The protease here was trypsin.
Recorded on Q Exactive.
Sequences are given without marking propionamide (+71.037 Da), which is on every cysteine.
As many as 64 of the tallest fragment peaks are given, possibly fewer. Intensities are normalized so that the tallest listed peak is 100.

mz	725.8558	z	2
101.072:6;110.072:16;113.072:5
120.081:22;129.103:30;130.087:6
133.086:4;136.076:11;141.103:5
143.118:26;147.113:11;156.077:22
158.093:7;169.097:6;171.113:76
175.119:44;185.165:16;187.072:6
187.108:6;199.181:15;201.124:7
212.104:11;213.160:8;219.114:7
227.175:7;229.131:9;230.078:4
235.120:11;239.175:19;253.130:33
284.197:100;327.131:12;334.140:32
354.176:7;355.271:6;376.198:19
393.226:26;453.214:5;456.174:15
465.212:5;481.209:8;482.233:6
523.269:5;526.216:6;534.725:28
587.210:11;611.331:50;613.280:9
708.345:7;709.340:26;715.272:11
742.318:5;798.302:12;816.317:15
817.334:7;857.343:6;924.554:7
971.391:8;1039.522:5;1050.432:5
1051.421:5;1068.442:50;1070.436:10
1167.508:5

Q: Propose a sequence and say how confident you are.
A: AVIVPNDEMQTPH (high)

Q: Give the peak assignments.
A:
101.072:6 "Q immonium";110.072:16 "H immonium";113.072:5 "?"
120.081:22 "?";129.103:30 "?";130.087:6 "?"
133.086:4 "?";136.076:11 "?";141.103:5 "?"
143.118:26 "a2";147.113:11 "?";156.077:22 "y1"
158.093:7 "?";169.097:6 "?";171.113:76 "b2"
175.119:44 "?";185.165:16 "internal VI-CO";187.072:6 "?"
187.108:6 "?";199.181:15 "?";201.124:7 "?"
212.104:11 "internal PN";213.160:8 "internal VI";219.114:7 "?"
227.175:7 "?";229.131:9 "?";230.078:4 "internal ND"
235.120:11 "y2-H2O";239.175:19 "?";253.130:33 "y2"
284.197:100 "b3";327.131:12 "internal PND";334.140:32 "?"
354.176:7 "y3";355.271:6 "?";376.198:19 "?"
393.226:26 "?";453.214:5 "?";456.174:15 "internal PNDE"
465.212:5 "y4-NH3";481.209:8 "?";482.233:6 "y4"
523.269:5 "?";526.216:6 "y9-NH3^2";534.725:28 "y9^2"
587.210:11 "internal PNDEM";611.331:50 "?";613.280:9 "y5"
708.345:7 "?";709.340:26 "?";715.272:11 "internal PNDEMQ"
742.318:5 "y6";798.302:12 "?";816.317:15 "?"
817.334:7 "?";857.343:6 "y7";924.554:7 "?"
971.391:8 "y8";1039.522:5 "?";1050.432:5 "y9-H2O"
1051.421:5 "y9-NH3";1068.442:50 "y9";1070.436:10 "?"
1167.508:5 "y10"

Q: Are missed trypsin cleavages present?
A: Zero.